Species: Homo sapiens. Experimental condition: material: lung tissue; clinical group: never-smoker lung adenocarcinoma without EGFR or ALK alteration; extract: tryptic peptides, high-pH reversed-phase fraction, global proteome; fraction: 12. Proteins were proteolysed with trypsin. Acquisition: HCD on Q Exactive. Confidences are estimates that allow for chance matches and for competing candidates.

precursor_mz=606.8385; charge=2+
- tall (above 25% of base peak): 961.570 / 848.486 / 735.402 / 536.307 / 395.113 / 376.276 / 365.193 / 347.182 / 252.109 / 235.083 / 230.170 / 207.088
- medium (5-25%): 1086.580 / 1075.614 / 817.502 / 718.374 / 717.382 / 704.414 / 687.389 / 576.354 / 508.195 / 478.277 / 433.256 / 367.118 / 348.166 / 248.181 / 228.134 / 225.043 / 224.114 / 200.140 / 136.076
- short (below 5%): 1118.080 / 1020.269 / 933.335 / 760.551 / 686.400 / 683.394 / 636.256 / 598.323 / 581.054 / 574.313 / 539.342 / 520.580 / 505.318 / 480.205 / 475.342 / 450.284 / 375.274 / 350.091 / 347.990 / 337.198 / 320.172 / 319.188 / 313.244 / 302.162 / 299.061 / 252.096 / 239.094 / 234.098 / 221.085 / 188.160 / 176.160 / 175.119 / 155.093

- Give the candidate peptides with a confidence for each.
  HNLLQAC(cam)K(tmt)
Chance of being right: 0.99
Alternative assignments: none

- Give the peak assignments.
  internal NL-CO = 200.14; a2 = 224.11; internal NL = 228.13; cleaved tag = 230.17; b2-H2O = 234.10; b2-NH3 = 235.08; b2 = 252.11; a3 = 337.20; b3-H2O = 347.18; b3-NH3 = 348.17; b3 = 365.19; y1 = 376.28; a4 = 450.28; b4 = 478.28; y2 = 536.31; parent-NH3++ = 598.32; y4-NH3 = 718.37; y4 = 735.40; y5 = 848.49; y6 = 961.57; y7 = 1075.61